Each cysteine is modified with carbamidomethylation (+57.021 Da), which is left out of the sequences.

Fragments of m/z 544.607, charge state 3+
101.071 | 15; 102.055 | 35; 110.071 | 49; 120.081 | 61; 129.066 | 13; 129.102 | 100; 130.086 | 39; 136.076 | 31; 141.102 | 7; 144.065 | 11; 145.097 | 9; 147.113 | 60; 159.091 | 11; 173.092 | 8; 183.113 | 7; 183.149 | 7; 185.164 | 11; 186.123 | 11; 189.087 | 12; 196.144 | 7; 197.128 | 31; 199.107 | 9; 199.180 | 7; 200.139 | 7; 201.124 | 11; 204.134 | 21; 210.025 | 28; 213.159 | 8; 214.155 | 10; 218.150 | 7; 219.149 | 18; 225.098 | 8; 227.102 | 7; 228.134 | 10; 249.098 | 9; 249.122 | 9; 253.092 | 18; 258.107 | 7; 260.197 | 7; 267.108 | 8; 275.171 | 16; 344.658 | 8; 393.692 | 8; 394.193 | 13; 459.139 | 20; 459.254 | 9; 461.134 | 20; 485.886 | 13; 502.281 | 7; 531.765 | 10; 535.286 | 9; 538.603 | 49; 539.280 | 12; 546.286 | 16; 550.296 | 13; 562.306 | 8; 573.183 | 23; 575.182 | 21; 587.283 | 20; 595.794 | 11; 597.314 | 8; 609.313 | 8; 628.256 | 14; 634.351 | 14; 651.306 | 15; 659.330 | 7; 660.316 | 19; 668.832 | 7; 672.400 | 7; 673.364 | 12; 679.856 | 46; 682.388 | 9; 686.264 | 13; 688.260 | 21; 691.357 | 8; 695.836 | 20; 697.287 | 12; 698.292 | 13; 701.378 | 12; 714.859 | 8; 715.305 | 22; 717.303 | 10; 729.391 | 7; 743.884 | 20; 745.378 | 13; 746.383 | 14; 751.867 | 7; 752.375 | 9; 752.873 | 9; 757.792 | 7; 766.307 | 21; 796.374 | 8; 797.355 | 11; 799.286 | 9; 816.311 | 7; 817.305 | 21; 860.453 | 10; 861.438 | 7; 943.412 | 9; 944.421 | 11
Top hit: QLAEQEELERQMK
P(correct): 0.99
Also possible: nothing close
Elemental formula: C67H114N20O25S
Calculated mass: 1630.7985 Da
Intensity explained: 28%
From protein: Switch-associated protein 70 (SWAP70, Q9UH65)
Protein positions: 330-342
Peak labels: 147.113 [y1 +K]; 691.357 [y5]; 531.765 [y8 2+ +EEL]; 595.794 [y9 2+ +Q]; 660.316 [y10 2+ +E]; 695.836 [y11 2+ +A]; 752.375 [y12 2+ +L]; 129.102 [y1-H2O]; 130.086 [y1-NH3]; 587.283 [y9-NH3 2+]; 651.306 [y10-H2O 2+]; 668.832 [b11-H2O 2+]; 101.071 [a1]; 214.155 [a2]; 538.603 [precursor-H2O 3+]; 102.055 [Imm-E]; 752.873 [y12 2+ iso1]

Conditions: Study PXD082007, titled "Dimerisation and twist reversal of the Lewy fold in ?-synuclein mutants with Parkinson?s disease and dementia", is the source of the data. The analysed material came from Homo sapiens. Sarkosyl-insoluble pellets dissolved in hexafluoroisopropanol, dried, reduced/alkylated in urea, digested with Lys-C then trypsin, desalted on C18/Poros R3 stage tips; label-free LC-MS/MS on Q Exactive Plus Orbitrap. Conditions of this sample: material: brain; extract: sarkosyl-insoluble fraction; clinical group: Parkinson's disease; method: label-free LC-MS/MS, Q Exactive Plus. Protease: trypsin. Dissociation method: HCD.